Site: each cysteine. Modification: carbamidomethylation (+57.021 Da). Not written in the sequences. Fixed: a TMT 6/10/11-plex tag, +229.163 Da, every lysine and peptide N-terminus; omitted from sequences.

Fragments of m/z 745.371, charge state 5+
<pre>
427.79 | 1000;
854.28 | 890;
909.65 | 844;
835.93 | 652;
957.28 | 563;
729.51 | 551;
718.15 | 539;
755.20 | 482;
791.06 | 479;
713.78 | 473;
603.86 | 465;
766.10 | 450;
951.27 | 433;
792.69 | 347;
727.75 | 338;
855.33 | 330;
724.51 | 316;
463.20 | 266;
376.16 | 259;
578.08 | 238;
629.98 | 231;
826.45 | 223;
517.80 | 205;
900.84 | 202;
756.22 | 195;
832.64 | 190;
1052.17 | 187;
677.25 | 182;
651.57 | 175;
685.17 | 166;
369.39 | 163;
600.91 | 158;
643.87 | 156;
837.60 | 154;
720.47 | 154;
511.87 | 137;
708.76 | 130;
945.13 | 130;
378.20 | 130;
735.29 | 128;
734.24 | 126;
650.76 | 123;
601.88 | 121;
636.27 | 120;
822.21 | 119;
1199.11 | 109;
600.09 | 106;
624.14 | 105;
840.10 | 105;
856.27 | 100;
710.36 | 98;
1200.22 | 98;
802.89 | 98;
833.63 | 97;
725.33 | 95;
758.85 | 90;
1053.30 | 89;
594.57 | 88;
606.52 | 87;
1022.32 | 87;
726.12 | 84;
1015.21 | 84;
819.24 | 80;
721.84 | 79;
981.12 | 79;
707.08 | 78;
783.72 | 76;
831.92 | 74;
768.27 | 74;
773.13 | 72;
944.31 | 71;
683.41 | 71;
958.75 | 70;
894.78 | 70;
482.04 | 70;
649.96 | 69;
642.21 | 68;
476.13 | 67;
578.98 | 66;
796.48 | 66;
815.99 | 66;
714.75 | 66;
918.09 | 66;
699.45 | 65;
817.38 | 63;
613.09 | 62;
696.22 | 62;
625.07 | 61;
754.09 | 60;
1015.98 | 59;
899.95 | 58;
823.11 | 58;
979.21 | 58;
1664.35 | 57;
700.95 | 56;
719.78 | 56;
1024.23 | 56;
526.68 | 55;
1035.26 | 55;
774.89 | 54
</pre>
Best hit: TLPTLVPAPPSAEDESAFSDDFPSSLDEDSK (confidence 0.99)
Modified residues: only the fixed ones
Formula: C158[13C]8H254N34[15N]2O60
Backbone bonds with an ion: 13 of 30
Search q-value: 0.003
Organism: Mus musculus
Observed mass: 3721.819 Da
Peak annotations:
- y1, 376.16
- b5^2, 378.20
- b6^2, 427.79
- y2, 463.20
- y7^2 or b8^2, 511.87
- y3, 578.08
- y3 13C, 578.98
- y9^2, 603.86
- b4-18, 624.14
- b4, 642.21
- y10^2, 677.25
- y4, 707.08
- b5, 755.20
- b5 13C, 756.22
- y5, 822.21
- y5 13C, 823.11
- y13^2, 835.93
- b6, 854.28
- b6 13C, 855.33
- b17-18^2, 944.31
- y15^2, 945.13
- b7, 951.27
- y16-18^2, 979.21
- y7 or b8, 1022.32

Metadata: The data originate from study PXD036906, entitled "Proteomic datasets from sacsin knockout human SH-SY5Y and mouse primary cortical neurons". The sample was obtained from Mus musculus. The study asks how loss of sacsin, the protein mutated in the inherited cerebellar ataxia ARSACS, causes cellular deficits. Sacsin knockout and wild type human SH-SY5Y cells and mouse primary cortical neurons were profiled by proteome, phosphoproteome, kinome and surfaceome analyses. The single run here is a TMT-multiplexed primary neuron proteome search result that combines both genotypes. The digestion used trypsin. Ion dissociation was performed by CID. Fragment m/z values are accurate only to about 0.5.